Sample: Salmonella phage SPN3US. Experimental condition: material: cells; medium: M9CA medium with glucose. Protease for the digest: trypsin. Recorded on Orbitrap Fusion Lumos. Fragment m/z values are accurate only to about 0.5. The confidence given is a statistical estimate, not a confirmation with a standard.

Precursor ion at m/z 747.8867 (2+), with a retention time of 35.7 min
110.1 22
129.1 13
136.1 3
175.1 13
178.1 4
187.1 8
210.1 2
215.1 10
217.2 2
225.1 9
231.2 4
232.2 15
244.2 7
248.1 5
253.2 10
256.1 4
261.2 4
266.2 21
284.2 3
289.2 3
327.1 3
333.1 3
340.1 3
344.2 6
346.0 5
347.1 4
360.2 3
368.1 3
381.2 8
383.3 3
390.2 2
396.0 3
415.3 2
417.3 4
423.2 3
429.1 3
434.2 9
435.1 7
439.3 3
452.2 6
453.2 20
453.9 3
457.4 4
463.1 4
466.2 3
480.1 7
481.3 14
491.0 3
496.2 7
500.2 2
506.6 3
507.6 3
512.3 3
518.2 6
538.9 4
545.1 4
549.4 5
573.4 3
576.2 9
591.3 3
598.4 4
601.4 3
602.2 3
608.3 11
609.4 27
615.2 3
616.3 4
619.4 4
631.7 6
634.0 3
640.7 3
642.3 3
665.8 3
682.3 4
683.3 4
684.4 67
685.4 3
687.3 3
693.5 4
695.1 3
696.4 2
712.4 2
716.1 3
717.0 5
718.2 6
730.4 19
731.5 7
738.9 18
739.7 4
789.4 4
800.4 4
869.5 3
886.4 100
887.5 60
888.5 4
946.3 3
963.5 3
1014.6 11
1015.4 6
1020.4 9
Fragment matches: 175.1 is y1; 333.1 is y3; 518.2 is y5; 789.4 is y8; 886.4 is y9; 1014.6 is y10; 576.2 is y11(2+); 344.2 is b3; 481.3 is b4; 609.4 is b5; 244.2 is y2-18; 869.5 is y9-17; 327.1 is b3-17; 463.1 is b4-18; 591.3 is b5-18; 453.2 is a4; 738.9 is parent-18(2+); 110.1 is imm H; 887.5 is y9 isotope; 1015.4 is y10 isotope
Likeliest peptide: LN[Deamidated]DHKPASIGQASR
Est. probability: 95%
Modifications: deamidation on N2; Calculated mass: 1493.7587 Da; Matched intensity: 43%; Backbone bonds with an ion: 7 of 13; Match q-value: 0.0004; Order taken from the database: L1-D3, A7-I9, G10-Q11, A12-S13